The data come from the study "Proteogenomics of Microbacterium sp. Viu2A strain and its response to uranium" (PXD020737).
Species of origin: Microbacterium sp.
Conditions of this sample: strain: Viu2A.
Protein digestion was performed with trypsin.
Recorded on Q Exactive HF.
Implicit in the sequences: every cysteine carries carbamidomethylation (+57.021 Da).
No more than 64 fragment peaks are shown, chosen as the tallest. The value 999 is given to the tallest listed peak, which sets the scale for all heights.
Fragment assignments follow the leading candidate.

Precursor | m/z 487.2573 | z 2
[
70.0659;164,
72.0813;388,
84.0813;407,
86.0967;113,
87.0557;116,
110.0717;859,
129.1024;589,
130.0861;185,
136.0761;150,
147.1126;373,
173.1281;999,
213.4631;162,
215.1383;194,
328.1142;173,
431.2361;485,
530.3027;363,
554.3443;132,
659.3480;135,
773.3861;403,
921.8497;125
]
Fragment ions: 431.2361 -> y4; 530.3027 -> y5; 659.3480 -> y6; 773.3861 -> y7; 173.1281 -> a2; 72.0813 -> immonium V; 86.0967 -> immonium L/I; 87.0557 -> immonium N
Candidate sequences:
1) SLNEVAQGR, near certain
Mass error: +1.2 ppm; Share of listed intensity explained: 46%; Bond coverage: 4 of 8; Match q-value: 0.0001; Source protein: L-glyceraldehyde 3-phosphate reductase (mgrA, A0ACD4B2X3); Location: 278-286; Precursor neutral mass: 972.500 Da; Stretches of unproven order: S1-L2, A6-R9